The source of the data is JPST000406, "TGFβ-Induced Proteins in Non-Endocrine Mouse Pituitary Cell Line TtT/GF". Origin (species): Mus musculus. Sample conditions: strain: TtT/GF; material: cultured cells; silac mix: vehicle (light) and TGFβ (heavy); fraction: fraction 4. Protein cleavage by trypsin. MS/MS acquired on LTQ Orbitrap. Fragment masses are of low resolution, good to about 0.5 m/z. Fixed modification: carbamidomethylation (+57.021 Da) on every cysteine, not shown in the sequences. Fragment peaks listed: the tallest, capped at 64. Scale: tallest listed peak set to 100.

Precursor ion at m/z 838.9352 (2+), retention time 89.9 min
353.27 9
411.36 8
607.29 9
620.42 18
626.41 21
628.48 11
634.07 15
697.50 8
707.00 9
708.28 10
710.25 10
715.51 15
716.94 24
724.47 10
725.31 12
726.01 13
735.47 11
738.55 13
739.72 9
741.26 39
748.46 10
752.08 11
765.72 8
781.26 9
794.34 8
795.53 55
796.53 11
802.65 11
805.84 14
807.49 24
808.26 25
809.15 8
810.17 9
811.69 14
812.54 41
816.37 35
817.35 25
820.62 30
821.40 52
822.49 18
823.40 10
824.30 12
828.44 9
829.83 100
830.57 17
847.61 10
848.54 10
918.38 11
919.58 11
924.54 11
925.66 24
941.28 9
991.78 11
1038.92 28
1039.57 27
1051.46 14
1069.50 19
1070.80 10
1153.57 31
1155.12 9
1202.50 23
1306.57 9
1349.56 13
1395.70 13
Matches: {"LLTFYNLADCIAEK[Label:13C(6)]": 0.99}
Modified residues: a heavy SILAC label on K14; Molecular formula: C70[13C]6H119N17O23S; Monoisotopic mass: 1675.8587 Da; Error: -1.7 ppm; Share of listed intensity explained: 37%; Bonds covered: 10 of 13; Species: Mus musculus
Matched peaks:
353.27 9 y3
411.36 8 none
607.29 9 none
620.42 18 b5-H2O
626.41 21 y5
628.48 11 none
634.07 15 none
697.50 8 none
707.00 9 none
708.28 10 none
710.25 10 none
715.51 15 none
716.94 24 none
724.47 10 a6 or y6-NH3
725.31 12 none
726.01 13 y12²⁺
735.47 11 b6-NH3
738.55 13 none
739.72 9 none
741.26 39 y6
748.46 10 none
752.08 11 none
765.72 8 none
781.26 9 none
794.34 8 y7-H2O
795.53 55 none
796.53 11 none
802.65 11 none
805.84 14 none
807.49 24 none
808.26 25 none
809.15 8 none
810.17 9 none
811.69 14 none
812.54 41 y7
816.37 35 none
817.35 25 none
820.62 30 none
821.40 52 none
822.49 18 none
823.40 10 none
824.30 12 none
828.44 9 none
829.83 100 prec-H2O²⁺
830.57 17 none
847.61 10 b7-H2O
848.54 10 none
918.38 11 none
919.58 11 b8-NH3
924.54 11 none
925.66 24 y8
941.28 9 none
991.78 11 none
1038.92 28 none
1039.57 27 y9
1051.46 14 b9
1069.50 19 none
1070.80 10 none
1153.57 31 none
1155.12 9 none
1202.50 23 y10
1306.57 9 b11-H2O
1349.56 13 y11
1395.70 13 b12